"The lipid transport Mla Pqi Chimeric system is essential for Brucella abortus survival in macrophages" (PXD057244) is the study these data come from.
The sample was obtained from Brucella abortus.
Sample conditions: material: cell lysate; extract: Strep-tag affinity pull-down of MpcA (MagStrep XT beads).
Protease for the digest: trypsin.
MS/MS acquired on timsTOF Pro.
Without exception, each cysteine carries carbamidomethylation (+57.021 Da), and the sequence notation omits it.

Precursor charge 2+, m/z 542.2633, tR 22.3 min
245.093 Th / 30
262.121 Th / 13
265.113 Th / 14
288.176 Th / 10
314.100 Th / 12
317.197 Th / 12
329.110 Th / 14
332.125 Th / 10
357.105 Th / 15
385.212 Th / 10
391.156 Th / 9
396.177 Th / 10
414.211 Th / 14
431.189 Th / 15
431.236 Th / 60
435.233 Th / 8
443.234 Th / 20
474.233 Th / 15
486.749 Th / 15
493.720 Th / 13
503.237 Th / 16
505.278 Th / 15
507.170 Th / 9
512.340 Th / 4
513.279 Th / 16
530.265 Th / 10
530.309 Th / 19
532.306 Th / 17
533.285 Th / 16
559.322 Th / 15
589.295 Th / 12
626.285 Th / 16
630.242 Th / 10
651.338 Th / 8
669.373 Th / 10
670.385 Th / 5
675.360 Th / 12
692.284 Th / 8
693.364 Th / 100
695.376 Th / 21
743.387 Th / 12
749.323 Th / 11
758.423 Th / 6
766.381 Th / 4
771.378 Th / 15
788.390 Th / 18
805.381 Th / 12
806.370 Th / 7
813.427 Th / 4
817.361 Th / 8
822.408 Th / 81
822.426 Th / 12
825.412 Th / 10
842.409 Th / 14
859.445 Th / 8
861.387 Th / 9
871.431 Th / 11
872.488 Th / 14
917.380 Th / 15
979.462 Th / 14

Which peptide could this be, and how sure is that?
NFEYVNAAR
Chance of being right: 0.99

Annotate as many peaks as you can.
  317.197 y3
  431.236 y4
  530.309 y5
  693.364 y6
  822.408 y7
  262.121 b2
  391.156 b3
  414.211 y4-NH3
  513.279 y5-NH3
  805.381 y7-NH3
  245.093 b2-NH3
  749.323 b6-H2O

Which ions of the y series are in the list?
y3, y4, y5, y6 and y7.